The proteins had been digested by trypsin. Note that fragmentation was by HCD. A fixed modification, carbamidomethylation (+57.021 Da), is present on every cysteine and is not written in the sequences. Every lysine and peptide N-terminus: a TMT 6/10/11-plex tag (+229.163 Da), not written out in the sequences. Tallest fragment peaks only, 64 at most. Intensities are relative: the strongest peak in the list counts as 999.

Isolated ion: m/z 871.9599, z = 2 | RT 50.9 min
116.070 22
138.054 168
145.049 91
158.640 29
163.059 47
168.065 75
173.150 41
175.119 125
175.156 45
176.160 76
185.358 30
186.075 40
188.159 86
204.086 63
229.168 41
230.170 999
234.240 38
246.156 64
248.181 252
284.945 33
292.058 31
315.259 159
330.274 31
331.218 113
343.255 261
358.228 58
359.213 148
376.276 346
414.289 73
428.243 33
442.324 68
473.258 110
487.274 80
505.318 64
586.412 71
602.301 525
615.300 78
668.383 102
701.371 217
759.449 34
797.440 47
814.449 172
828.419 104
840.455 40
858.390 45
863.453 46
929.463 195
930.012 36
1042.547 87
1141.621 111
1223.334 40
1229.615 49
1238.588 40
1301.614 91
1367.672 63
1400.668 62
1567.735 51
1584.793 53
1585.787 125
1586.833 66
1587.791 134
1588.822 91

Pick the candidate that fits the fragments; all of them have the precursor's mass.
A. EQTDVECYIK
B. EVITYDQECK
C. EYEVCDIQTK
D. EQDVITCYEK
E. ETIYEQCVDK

D
How many b and y ions match? 3 for A, 2 for B, 2 for C, 13 for D and 2 for E.

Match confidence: probable
Ion assignments:
- tag ion, 230.170
- a1, 331.218
- b1, 359.213
- y1, 376.276
- b2, 487.274
- y2, 505.318
- b3, 602.301
- y3, 668.383
- b4, 701.371
- b5, 814.449
- y4, 828.419
- prec-NH3++, 863.453
- y5, 929.463
- y6, 1042.547
- y7, 1141.621
- b8, 1238.588
- y9-NH3, 1367.672